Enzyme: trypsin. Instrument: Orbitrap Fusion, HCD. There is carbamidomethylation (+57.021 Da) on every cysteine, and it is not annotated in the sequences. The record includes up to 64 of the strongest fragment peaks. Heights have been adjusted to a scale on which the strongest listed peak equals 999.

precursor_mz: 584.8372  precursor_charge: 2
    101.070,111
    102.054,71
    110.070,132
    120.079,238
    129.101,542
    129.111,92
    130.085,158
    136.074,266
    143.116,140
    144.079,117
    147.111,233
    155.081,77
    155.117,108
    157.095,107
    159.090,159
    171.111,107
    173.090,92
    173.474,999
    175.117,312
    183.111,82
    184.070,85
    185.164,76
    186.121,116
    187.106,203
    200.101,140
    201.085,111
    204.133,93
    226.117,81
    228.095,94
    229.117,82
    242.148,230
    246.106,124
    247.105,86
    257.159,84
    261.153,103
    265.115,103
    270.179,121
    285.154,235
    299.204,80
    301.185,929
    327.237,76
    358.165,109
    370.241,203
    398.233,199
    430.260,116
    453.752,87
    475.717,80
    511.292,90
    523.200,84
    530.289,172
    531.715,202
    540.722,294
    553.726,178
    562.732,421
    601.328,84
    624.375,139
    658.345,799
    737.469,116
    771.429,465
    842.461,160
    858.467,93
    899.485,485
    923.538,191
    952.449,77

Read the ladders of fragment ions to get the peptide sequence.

The neutral mass of the precursor (m/z 584.8372, 2+) is 1167.660 Da.

y fragments, read from the C-terminus, starting with one water and one proton (19.018):
y1 147.111: +128.093 = K
y2 204.133: +57.022 = G
y3 301.185: +97.052 = P
y(n) 530.289: +229.104 = tentatively Q + T, order unknown
y(n) 601.328: +71.039 = A
y(n) 658.345: +57.017 = G
y(n) 771.429: +113.084 = L/I
y(n) 842.461: +71.032 = A
y(n) 899.485: +57.024 = G
Subtract the last y ion from the whole peptide (MH+): 269.18 = tentatively L/I + R, order unknown

Start at 1.007 (a proton) and follow the b series from the N-terminus:
b(n) 157.095: +156.088 = tentatively R, or G + V, order unknown
b(n) 270.179: +113.084 = L/I
b(n) 398.233: +128.054 = tentatively Q, or A + G, order unknown

Together the steps give [156.088]LGALGA[229.104]PGK, with each open stretch written as its mass. Any L could be I.

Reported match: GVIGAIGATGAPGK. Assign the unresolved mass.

Gap 156.088 -> GV (156.090)
Gap 229.104 -> TGA (229.106)
Calculated mass 1167.661 Da; observed 1167.660 Da.

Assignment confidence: 99%
Peak assignments: y(1) = 147.111, y(2) = 204.133, y(3) = 301.185, y(6) = 530.289, y(7) = 601.328, y(8) = 658.345, y(9) = 771.429, y(10) = 842.461, y(11) = 899.485, b(2) = 157.095, b(3) = 270.179, b(5) = 398.233, y(1)-NH3 = 130.085, y(2)-H2O = 186.121, y(2)-NH3 = 187.106, a(2) = 129.101, a(5) = 370.241, internal GAP = 226.117, internal IGA = 242.148